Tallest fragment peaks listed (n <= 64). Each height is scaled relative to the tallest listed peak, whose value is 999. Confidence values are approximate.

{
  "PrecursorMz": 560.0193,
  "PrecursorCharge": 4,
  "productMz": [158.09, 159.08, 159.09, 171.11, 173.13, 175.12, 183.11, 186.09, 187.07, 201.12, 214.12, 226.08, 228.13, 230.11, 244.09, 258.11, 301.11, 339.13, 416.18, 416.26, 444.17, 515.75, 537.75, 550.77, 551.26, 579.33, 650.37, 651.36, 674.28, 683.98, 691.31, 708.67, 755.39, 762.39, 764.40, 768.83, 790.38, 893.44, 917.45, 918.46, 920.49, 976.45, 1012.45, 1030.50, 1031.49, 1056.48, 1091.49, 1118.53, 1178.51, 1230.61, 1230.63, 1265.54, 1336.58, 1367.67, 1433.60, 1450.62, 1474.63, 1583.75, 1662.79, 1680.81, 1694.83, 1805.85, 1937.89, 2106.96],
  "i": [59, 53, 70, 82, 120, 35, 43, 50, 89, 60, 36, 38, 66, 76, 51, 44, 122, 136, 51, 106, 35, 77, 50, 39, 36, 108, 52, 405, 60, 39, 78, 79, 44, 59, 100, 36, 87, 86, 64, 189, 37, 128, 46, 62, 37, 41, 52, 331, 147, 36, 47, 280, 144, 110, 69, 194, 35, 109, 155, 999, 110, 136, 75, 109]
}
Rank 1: IGENE(me)PSEHSIHENAYGLAR (uncertain); alternatively IGE(me)NEPSEHSIHENAYGLAR (outside chance); alternatively IGENEPSE(me)HSIHENAYGLAR (outside chance)
The doubt is over which residue is modified.
What each peak is, assuming the first: y1-NH3 158.09, b2 171.11, y1 175.12, internal GEN 301.11, y4 416.26, internal GENE(me) 444.17, y9^2+ 515.75, y5 579.33, y6 650.37, y19^3+ 708.67, y7 764.40, y8 893.44, y9 1030.50, y11 1230.63, y12 1367.67, y14 1583.75, y15-H2O 1662.79, y15 1680.81, y16-H2O 1805.85, y17 1937.89, y19-NH3 2106.96

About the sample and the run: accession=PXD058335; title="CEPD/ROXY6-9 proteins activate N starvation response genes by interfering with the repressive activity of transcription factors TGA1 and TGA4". The sample was prepared from Arabidopsis thaliana. Sample conditions: strain: Col-0; material: root; treatment: biotin 150 µM, 1 h; extract: streptavidin pull-down of biotinylated proteins. Peptides were produced with trypsin as the protease. Spectra from Q Exactive HF. Where isotope peaks gave a fragment's charge, it was converted to its singly charged m/z.